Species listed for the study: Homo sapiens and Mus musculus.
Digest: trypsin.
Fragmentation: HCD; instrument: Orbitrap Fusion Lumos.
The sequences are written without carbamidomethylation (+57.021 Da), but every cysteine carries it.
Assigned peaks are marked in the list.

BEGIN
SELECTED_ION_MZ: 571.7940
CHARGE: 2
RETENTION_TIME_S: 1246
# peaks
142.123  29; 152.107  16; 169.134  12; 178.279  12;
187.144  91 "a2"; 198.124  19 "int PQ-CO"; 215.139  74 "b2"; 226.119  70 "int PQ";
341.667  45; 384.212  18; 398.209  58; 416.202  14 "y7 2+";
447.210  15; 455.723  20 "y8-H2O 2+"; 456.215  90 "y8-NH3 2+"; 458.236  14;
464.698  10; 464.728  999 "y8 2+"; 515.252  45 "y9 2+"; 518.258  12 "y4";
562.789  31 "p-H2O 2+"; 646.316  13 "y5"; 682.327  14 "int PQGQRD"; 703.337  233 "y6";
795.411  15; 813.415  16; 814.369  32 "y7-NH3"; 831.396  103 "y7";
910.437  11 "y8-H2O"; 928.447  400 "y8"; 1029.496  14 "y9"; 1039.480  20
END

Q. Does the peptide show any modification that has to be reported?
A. Negative.

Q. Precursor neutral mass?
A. First m/z − 1.00728, then × 2: 1141.573 Da.

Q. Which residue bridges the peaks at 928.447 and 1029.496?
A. Difference 101.049, in line with threonine (T) (residue mass 101.048).

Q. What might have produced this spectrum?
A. LTPQGQRDLD [99%]

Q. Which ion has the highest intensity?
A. The peak at m/z 464.728 belongs to y8 2+, i.e. the last 8 residues (PQGQRDLD), charge 2+.

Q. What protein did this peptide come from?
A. Small ribosomal subunit protein eS19 (RPS19, P39019, Homo sapiens), residues 123 to 132; the same sequence is also encoded elsewhere (other genes: 1).